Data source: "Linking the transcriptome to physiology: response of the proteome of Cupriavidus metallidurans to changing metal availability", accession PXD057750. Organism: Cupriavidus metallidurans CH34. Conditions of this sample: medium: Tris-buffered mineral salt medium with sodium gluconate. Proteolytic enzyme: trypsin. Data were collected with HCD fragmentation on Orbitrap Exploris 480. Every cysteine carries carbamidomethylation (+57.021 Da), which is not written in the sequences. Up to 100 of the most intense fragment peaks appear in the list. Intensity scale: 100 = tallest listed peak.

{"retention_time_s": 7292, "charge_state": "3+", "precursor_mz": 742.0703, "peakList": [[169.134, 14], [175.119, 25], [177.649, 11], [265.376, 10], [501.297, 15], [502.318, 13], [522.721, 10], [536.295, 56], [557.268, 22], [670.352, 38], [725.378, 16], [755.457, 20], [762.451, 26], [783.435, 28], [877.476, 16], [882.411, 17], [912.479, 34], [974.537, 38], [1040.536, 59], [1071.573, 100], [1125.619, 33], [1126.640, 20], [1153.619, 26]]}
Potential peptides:
- RGEVDLIEQLPPDYITPLR [confident, 99%]
Formula: C100H162N26O31
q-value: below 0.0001
Protein's organism: Cupriavidus metallidurans
Precursor neutral mass: 2223.189 Da
Assignments: 175.119: y1, 536.295: y9++, 557.268: b5, 670.352: b6, 762.451: y6, 783.435: b7, 877.476: y7, 912.479: b8, 974.537: y8, 1040.536: b9, 1071.573: y9, 1125.619: a10, 1153.619: b10